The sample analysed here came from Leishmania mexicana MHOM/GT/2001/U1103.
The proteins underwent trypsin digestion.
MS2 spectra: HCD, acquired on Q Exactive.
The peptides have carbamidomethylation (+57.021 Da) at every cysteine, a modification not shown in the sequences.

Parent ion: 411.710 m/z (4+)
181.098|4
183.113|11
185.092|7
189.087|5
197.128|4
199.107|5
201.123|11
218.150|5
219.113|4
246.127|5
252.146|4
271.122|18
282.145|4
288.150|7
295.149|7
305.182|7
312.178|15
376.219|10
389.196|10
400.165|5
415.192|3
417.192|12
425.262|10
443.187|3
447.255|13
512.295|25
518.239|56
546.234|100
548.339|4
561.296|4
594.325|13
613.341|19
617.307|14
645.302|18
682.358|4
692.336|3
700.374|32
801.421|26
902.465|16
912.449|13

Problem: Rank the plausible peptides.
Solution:
#1 MREEVPTTSTSLHR: 99%

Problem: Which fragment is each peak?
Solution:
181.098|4 [internal PT-H2O]
183.113|11 [internal SL-H2O]
185.092|7 [none]
189.087|5 [internal TS]
197.128|4 [internal VP]
199.107|5 [internal PT]
201.123|11 [internal SL]
218.150|5 [none]
219.113|4 [none]
246.127|5 [none]
252.146|4 [none]
271.122|18 [b2-NH3]
282.145|4 [none]
288.150|7 [b2]
295.149|7 [y2-NH3]
305.182|7 [none]
312.178|15 [y2]
376.219|10 [none]
389.196|10 [a3]
400.165|5 [b3-NH3]
415.192|3 [internal REE]
417.192|12 [b3]
425.262|10 [y3]
443.187|3 [none]
447.255|13 [none]
512.295|25 [y4]
518.239|56 [a4]
546.234|100 [b4]
548.339|4 [none]
561.296|4 [none]
594.325|13 [none]
613.341|19 [y5]
617.307|14 [a5]
645.302|18 [b5]
682.358|4 [y6-H2O]
692.336|3 [none]
700.374|32 [y6]
801.421|26 [y7]
902.465|16 [y8]
912.449|13 [none]

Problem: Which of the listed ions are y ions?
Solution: y2, y3, y4, y5, y6, y7 and y8.

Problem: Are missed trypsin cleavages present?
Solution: Cleavage did not occur after R2; the total is 1.

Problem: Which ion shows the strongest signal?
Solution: m/z 546.234 is b4: the first 4 residues (MREE), charge 1+.

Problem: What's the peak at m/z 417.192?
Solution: m/z 417.192 = b3; the first 3 residues (MRE), charge 1+.